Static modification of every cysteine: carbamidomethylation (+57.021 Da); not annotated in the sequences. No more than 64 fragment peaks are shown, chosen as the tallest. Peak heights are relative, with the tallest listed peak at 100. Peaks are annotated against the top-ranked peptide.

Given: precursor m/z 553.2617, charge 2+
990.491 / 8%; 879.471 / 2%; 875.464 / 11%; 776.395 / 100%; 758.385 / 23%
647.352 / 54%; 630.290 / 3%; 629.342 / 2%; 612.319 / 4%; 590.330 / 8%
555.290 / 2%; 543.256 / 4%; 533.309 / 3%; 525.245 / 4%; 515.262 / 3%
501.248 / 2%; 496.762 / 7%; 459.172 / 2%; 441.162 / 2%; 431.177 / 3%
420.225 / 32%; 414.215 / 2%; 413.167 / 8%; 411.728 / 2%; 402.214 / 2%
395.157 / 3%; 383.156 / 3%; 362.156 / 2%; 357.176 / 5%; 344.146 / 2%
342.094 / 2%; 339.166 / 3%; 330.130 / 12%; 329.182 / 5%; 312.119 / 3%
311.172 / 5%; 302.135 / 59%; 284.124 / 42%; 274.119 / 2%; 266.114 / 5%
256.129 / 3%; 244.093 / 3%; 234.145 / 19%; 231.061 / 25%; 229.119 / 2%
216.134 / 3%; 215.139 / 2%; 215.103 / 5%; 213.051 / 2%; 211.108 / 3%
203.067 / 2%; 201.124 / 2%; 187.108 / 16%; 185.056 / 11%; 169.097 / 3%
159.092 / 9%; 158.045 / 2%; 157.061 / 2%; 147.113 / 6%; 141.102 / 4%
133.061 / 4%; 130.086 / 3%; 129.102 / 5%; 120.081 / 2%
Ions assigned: 129.102 = y1-H2O | 130.086 = y1-NH3 | 147.113 = y1 | 159.092 = imm(W) | 187.108 = internal N(deam)V-CO | 201.124 = internal VE-CO | 203.067 = a2 | 211.108 = internal VE-H2O | 213.051 = b2-H2O | 215.103 = internal N(deam)V | 216.134 = y2-H2O | 229.119 = internal VE | 231.061 = b2 | 234.145 = y2 | 244.093 = internal EGG | 274.119 = internal WS | 302.135 = a3 | 312.119 = b3-H2O | 330.130 = b3 | 344.146 = internal N(deam)VE | 357.176 = internal EGGI | 402.214 = y3-H2O | 414.215 = internal GGIW | 420.225 = y3 | 431.177 = a4 | 441.162 = b4-H2O | 459.172 = b4 | 533.309 = y4 | 590.330 = y5 | 629.342 = y6-H2O | 647.352 = y6 | 758.385 = y7-H2O | 776.395 = y7 | 875.464 = y8 | 990.491 = y9
Candidate sequences: {"DN(deam)VEGGIWSK": "99%"}
PTMs: deamidation on N2
Explained intensity: 75%
Cleavages seen: 9 of 9
From protein: Target of Nesh-SH3 (ABI3BP, Q7Z7G0)
Protein's organism: Homo sapiens
Observed mass: 1104.509 Da
Order taken from the database: none

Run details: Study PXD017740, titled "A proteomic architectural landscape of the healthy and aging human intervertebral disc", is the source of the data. The material is from Homo sapiens. Spatial proteomics of human lumbar intervertebral discs from a young and an aged cadaver, sampling 11 locations (outer and inner annulus fibrosus, nucleus pulposus and transition zone) across three disc levels to build a reference proteome and describe age-related changes. Cleaved with trypsin. MS/MS on Orbitrap Fusion Lumos, fragmentation by HCD.